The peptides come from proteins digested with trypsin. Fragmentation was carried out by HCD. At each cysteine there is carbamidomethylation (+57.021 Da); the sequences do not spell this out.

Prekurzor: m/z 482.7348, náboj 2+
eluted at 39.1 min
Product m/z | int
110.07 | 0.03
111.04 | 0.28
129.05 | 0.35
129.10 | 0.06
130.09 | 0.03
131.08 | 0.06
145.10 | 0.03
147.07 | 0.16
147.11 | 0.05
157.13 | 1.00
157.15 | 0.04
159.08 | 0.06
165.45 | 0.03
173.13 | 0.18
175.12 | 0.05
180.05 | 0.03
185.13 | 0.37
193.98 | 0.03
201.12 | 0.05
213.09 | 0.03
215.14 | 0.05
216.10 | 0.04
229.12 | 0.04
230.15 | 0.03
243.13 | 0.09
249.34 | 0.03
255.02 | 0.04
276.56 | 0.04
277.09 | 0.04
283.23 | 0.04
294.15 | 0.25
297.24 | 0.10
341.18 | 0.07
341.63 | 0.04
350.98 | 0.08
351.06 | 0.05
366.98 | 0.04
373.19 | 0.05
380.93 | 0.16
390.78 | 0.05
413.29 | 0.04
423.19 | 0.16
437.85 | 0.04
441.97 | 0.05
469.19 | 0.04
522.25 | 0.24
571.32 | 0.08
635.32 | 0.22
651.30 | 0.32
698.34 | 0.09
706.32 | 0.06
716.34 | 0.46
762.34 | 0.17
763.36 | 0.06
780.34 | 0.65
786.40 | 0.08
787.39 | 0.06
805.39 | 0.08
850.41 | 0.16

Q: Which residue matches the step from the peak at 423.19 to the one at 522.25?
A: The residue mass of valine (V) is 99.07, which matches the gap of 99.06.

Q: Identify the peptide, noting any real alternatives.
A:
1. ALEEVEM[Oxidation]K	99%

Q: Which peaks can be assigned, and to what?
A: 129.10: y1-H2O | 130.09: y1-NH3 | 147.11: y1 | 157.13: a2 | 185.13: b2 | 201.12: internal EV-CO | 215.14: internal LE-CO | 229.12: internal EV | 230.15: y2-CH4SO | 243.13: internal LE | 277.09: internal EM[Oxidation] | 294.15: y2 | 423.19: y3 | 522.25: y4 | 651.30: y5 | 716.34: y6-CH4SO | 762.34: y6-H2O | 780.34: y6

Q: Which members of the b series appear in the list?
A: b2.

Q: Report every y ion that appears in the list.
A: y1, y2, y3, y4, y5 and y6.

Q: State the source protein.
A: Uncharacterized protein C10orf62 (C10orf62, Q5T681), residues 170 to 177.